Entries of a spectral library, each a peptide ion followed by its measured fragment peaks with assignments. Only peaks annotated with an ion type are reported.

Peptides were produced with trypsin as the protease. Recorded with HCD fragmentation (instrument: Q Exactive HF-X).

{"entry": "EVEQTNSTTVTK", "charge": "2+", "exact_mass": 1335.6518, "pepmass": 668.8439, "peak_list": {"102.057": [39, "a1"], "129.104": [15, "y1-H2O"], "147.115": [19, "y1"], "201.126": [100, "a2"], "211.110": [26, "b2-H2O"], "229.122": [38, "b2"], "240.101": [23, "internal-EQ-H2O"], "248.165": [42, "y2"], "258.111": [14, "internal-EQ"], "340.155": [13, "b3-H2O"], "347.233": [16, "y3"], "357.182": [11, "internal-VEQ"], "448.284": [16, "y4"], "481.258": [10, "y9-H2O²⁺"], "549.334": [17, "y5"], "569.265": [14, "b5-H2O"], "636.364": [30, "y6"], "750.409": [37, "y7"], "851.462": [66, "y8"], "979.511": [30, "y9"], "1108.570": [37, "y10"]}}
Est. probability: 0.99

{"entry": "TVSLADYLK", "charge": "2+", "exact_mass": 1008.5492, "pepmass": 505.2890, "peak_list": {"129.104": [5, "y1-H2O"], "136.078": [1, "Imm-Y"], "147.115": [2, "y1"], "173.131": [100, "a2"], "201.126": [21, "b2"], "260.201": [2, "y2"], "270.149": [1, "b3-H2O"], "288.159": [2, "b3"], "350.141": [1, "internal-ADY"], "387.193": [3, "internal-SLAD"], "401.246": [1, "b4"], "423.266": [3, "y3"], "538.297": [2, "y4"], "722.419": [2, "y6"], "809.452": [21, "y7"]}}
Est. probability: 0.99